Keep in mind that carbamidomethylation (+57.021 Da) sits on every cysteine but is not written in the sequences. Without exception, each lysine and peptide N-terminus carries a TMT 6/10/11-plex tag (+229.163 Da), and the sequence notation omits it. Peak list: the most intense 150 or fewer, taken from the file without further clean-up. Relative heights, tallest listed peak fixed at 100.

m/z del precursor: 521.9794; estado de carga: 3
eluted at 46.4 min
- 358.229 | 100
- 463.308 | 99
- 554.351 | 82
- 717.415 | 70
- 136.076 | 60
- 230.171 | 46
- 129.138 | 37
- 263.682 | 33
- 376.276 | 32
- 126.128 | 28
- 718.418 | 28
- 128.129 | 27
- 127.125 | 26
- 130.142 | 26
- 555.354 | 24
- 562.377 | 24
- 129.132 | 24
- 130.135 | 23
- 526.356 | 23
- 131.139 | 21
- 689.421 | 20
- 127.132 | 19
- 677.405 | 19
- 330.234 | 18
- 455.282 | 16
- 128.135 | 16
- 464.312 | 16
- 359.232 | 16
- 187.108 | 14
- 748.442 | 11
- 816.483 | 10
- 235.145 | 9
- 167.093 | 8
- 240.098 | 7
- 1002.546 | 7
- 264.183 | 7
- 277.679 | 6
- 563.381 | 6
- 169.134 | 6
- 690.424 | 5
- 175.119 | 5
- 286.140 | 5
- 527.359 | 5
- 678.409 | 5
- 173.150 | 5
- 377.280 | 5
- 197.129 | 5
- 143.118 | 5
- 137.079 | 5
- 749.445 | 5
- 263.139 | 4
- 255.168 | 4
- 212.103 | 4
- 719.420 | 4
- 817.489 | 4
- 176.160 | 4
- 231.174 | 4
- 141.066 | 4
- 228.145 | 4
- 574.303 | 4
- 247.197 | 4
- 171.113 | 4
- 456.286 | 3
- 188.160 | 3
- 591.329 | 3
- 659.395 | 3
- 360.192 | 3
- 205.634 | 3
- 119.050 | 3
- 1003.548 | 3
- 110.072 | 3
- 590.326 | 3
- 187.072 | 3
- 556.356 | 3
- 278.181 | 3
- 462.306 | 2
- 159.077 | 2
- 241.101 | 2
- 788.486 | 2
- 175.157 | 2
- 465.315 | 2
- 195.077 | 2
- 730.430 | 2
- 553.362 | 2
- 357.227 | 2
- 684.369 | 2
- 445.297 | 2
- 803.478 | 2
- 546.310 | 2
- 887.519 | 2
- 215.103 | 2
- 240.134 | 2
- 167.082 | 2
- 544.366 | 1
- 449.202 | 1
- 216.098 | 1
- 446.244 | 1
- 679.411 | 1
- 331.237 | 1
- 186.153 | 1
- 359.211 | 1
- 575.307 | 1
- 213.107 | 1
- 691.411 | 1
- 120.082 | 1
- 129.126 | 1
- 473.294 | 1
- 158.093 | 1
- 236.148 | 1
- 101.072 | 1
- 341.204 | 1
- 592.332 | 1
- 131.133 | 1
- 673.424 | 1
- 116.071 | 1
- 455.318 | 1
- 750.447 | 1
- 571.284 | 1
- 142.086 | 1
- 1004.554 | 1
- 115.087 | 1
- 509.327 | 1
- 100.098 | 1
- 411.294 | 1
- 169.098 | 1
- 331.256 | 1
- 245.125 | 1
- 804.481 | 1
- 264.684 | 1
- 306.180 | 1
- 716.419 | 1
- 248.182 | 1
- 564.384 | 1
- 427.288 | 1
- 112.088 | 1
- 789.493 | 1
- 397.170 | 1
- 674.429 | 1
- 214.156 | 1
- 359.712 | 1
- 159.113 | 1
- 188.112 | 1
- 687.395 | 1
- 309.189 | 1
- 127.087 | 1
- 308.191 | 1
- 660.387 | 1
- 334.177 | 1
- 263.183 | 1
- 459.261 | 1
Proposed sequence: QPVYVADVSK [99%]
Mods: only the fixed ones
Formula: C66[13C]8H120N14[15N]2O20
Theoretical neutral mass: 1562.9074 Da
Precursor neutral mass: 1562.916 Da
Peak annotations:
y(1) +K	376.276
y(2) +S	463.308
y(3) +V	562.377
y(4) +D	677.405
y(5) +A	748.442
b(1) +Q	358.229
b(2) +P	455.282
b(3) +V	554.351
b(4) +Y	717.415
b(5) +V	816.483
b(6) +A	887.519
b(7) +D	1002.546
y(2)-H2O	445.297
y(3)-H2O	544.366
y(4)-H2O	659.395
y(5)-H2O	730.430
a(1)	330.234
a(2)	427.288
a(3)	526.356
a(4)	689.421
a(5)	788.486
int(VA-CO)	143.118
int(AD-CO)	159.077
int(VS-CO)	159.113
int(VS-H2O)	169.098
int(PV-CO)	169.134
int(VA)	171.113
int(AD)	187.072
int(VS)	187.108
int(PV)	197.129
int(DV)	215.103
int(VY-CO)	235.145
int(VY)	263.139
int(VAD)	286.140
int(YVA)	334.177
int(PVY)	360.192
int(YVAD)	449.202
int(PVYV)	459.261
Imm-Q	101.072
Imm-Y	136.076
whole tag	230.171
reporter ion	126.128
reporter ion	127.125
reporter ion	127.132
reporter ion	128.129
reporter ion	128.135
reporter ion	129.126
reporter ion	129.132
reporter ion	129.138
reporter ion	130.135
reporter ion	130.142
reporter ion	131.133
reporter ion	131.139
Imm-Y M+1	137.079
int(VS) M+1	188.112
whole tag M+1	231.174
int(VY-CO) M+1	236.148
a(1) M+1	331.237
b(1) M+1	359.232
y(1) M+1	377.280
b(2) M+1	456.286
y(2) M+1	464.312
y(2) M+2	465.315
a(3) M+1	527.359
b(3) M+1	555.354
b(3) M+2	556.356
y(3) M+1	563.381
y(3) M+2	564.384
y(4) M+1	678.409
y(4) M+2	679.411
a(4) M+1	690.424
b(4) M+1	718.418
b(4) M+2	719.420
y(5) M+1	749.445
y(5) M+2	750.447
a(5) M+1	789.493
b(5) M+1	817.489
b(7) M+1	1003.548
b(7) M+2	1004.554

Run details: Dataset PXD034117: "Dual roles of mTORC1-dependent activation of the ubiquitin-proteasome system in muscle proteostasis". Taxon: Mus musculus. Conditions of this sample: material: skeletal muscle. For digestion, trypsin was used. Mass spectrometer: Q Exactive HF.